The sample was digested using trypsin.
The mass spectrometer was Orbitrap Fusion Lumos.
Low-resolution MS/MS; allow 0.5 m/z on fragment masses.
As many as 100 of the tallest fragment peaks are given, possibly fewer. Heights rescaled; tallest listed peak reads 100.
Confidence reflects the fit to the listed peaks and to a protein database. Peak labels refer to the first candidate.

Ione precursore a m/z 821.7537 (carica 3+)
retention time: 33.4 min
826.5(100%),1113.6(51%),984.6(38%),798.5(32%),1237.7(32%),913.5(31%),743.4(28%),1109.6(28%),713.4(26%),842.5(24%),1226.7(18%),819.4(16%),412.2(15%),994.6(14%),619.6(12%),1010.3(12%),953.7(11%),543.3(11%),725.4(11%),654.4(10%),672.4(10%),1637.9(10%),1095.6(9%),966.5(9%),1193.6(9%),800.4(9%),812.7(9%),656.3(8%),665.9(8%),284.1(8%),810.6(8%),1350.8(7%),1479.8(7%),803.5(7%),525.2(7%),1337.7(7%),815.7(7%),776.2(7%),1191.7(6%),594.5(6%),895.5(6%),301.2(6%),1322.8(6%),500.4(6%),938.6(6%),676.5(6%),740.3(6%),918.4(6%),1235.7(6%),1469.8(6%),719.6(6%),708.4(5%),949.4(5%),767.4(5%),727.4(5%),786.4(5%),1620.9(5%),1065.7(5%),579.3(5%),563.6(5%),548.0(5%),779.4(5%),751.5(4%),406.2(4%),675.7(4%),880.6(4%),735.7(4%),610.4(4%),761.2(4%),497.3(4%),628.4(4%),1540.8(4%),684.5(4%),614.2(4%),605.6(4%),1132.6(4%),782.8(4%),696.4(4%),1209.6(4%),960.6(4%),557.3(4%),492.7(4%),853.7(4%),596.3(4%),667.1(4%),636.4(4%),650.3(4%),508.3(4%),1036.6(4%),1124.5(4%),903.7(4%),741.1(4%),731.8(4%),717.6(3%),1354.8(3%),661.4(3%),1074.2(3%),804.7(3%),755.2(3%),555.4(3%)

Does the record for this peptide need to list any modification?
Negative.

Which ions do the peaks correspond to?
406.2 [y4], 543.3 [y5], 672.4 [y6], 743.4 [y7], 842.5 [y8], 913.5 [y9], 984.6 [y10], 1113.6 [y11], 1226.7 [y12], 1354.8 [y13], 1469.8 [y14], 1540.8 [y15], 1637.9 [y16], 819.4 [y16(2+)], 500.4 [b4], 557.3 [b5], 656.3 [b6], 713.4 [b7], 826.5 [b8], 994.6 [b10], 1109.6 [b11], 555.4 [b11(2+)], 1237.7 [b12], 619.6 [b12(2+)], 1350.8 [b13], 1479.8 [b14], 654.4 [y6-H2O], 725.4 [y7-H2O], 966.5 [y10-H2O], 1095.6 [y11-H2O], 1337.7 [y13-NH3], 696.4 [b7-NH3], 628.4 [a6], 798.5 [a8]

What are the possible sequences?
IRDDGVGIPADQLEAAVAEHATSK (confidence 0.98)